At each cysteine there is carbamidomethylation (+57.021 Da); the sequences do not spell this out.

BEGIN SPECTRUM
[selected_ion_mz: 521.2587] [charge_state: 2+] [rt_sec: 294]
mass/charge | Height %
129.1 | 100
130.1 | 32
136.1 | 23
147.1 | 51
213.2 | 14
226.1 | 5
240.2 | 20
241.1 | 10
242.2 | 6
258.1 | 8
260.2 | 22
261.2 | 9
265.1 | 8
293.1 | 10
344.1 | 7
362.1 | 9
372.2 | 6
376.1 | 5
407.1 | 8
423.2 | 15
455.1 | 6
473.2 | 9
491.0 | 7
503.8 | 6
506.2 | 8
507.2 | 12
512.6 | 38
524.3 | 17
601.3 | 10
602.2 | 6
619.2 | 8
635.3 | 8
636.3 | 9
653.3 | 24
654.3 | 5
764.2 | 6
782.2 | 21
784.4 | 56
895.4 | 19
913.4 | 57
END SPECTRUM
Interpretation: QM[Oxidation]IFDMLK
Confidence in the match: 98%
Competing matches: nothing close
Elemental formula: C46H76N10O13S2; Theoretical neutral mass: 1040.5035 Da; Intensity explained: 54%; Cleavages seen: 5 of 7; Precursor neutral mass: 1040.503 Da; Residues whose order the peaks leave open: M2-I3, D5-M6
Fragment assignments: {"y1 +K": 147.1, "y2 +L": 260.2, "y4 +DM": 506.2, "y5 +F": 653.3, "y7 +M[Oxidation]I": 913.4, "b6": 782.2, "b7 +L": 895.4, "y1-H2O": 129.1, "y5-H2O": 635.3, "y5-NH3": 636.3, "b2-H2O": 258.1, "b3-NH3": 372.2, "b6-H2O": 764.2, "parent-H2O²⁺": 512.6, "y5+i": 654.3}

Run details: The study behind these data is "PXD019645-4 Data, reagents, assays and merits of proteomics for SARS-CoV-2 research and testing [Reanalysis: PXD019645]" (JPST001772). Cell lysates digested, fractionated, analysed by LC-MS/MS on an Orbitrap Fusion Lumos. Proteins were digested with trypsin. Tandem mass spectra were obtained on Orbitrap Fusion Lumos. Expect fragment mass errors of up to 0.5 m/z.